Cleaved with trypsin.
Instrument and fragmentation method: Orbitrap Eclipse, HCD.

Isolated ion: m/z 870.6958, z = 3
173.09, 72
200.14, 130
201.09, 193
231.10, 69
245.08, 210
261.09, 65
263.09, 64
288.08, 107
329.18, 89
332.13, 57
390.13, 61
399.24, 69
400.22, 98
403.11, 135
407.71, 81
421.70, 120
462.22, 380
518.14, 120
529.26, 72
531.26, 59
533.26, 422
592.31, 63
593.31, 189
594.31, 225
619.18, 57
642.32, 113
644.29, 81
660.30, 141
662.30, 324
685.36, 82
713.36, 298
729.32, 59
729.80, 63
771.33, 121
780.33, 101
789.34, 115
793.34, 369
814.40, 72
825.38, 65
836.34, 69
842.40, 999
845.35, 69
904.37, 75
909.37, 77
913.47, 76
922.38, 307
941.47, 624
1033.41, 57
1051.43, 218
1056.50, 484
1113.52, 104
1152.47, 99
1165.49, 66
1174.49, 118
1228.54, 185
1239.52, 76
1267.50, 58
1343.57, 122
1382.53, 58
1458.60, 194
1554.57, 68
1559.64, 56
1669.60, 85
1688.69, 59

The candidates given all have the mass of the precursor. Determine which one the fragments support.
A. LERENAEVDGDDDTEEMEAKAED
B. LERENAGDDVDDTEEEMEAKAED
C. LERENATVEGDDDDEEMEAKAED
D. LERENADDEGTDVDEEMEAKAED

The answer is A, LERENAEVDGDDDTEEMEAKAED. Count of matched b and y ions: 29 for A, 15 for B, 18 for C and 15 for D.

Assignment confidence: firm
Peak assignments: internal-AE-CO (173.09), internal-AK (200.14), internal-AE (201.09), internal-TE (231.10), y2-H2O (245.08), internal-EM (261.09), y2 (263.09), internal-DGD (288.08), internal-EAK (329.18), internal-MEA (332.13), internal-EEM (390.13), b3 (399.24), internal-EAKA (400.22), internal-DGDD (403.11), b7++ (421.70), y4 (462.22), y5 (533.26), b5 (642.32), y6-H2O (644.29), y6 (662.30), a6 (685.36), b6 (713.36), b13++ (729.80), b14-H2O++ (771.33), b14++ (780.33), y7 (793.34), a7 (814.40), b7-NH3 (825.38), b7 (842.40), y8-H2O (904.37), b16++ (909.37), a8 (913.47), y8 (922.38), b8 (941.47), y9-H2O (1033.41), y9 (1051.43), b9 (1056.50), b10 (1113.52), y10 (1152.47), b21-H2O++ (1165.49), b21++ (1174.49), b11 (1228.54), y11 (1267.50), b12 (1343.57), y12 (1382.53), b13 (1458.60), y14 (1554.57), b14 (1559.64), y15 (1669.60), b15 (1688.69)